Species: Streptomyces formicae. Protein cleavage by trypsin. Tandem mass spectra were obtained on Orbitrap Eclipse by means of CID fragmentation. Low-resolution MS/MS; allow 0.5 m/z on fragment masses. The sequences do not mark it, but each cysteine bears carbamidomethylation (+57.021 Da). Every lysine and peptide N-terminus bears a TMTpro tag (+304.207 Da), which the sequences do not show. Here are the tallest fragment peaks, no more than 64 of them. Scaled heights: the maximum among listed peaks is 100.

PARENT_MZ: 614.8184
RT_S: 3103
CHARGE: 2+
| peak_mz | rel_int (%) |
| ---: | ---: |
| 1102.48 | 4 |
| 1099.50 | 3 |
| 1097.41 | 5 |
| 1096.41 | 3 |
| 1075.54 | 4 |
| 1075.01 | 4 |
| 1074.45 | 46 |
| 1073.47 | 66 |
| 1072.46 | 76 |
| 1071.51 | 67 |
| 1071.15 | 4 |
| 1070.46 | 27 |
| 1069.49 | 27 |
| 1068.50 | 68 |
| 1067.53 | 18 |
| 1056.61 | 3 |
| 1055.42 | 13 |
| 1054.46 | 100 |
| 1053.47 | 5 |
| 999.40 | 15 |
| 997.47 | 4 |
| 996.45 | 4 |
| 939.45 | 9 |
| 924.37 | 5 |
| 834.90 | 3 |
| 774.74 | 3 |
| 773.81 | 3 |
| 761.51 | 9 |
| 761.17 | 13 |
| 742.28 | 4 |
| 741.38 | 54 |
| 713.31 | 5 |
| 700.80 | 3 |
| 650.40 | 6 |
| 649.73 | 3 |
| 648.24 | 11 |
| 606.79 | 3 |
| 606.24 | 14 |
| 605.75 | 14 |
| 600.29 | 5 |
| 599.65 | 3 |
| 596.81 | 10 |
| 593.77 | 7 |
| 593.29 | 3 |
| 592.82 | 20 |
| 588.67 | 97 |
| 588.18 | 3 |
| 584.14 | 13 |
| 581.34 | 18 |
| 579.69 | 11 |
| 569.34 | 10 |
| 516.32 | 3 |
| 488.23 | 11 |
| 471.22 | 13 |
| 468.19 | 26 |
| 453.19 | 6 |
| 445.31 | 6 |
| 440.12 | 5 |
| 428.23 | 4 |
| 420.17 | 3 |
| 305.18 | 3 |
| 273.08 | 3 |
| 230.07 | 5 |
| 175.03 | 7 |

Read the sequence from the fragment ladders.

The neutral mass calculated from the precursor m/z 614.8184 and charge 2+ is 1227.622 Da.

y ladder, read from the C-terminal end, beginning with water plus a proton (19.018):
y1 175.03: +156.01 = R
y 488.23: +313.20 = a gap, not read here
y 648.24: +160.01 = C(+57.02)
y 761.51: +113.27 = L/I
Gap from the last y ion to MH+: 467.12 = Y with the terminal +304.21

b ladder (N-terminus first), start = proton (1.007):
b1 468.19: +467.18 = Y with the terminal +304.21
b2 581.34: +113.15 = L/I
b3 741.38: +160.04 = C(+57.02)
b5 939.45: +198.07 = a gap that fits P + T, or V + V (order open)
b6 1054.46: +115.01 = D
MH+ less water exceeds the last b ion by 156.16, corresponding to R

Partial sequence: YLC[198.07]DR. L stands for leucine or isoleucine, which have the same mass.

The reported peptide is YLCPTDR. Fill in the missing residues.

Gap 198.07 -> PT (198.100)
Its calculated mass is 1227.624 Da, and the precursor gives 1227.622.

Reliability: probable, 95%
What each peak is: {"175.03": "y1", "273.08": "y2-NH3", "468.19": "b1", "471.22": "y4-NH3", "488.23": "y4", "581.34": "b2", "605.75": "precursor-H2O++", "648.24": "y5", "713.31": "a3", "741.38": "b3", "742.28": "b3 iso1", "761.51": "y6", "939.45": "b5", "1054.46": "b6", "1055.42": "b6 iso1"}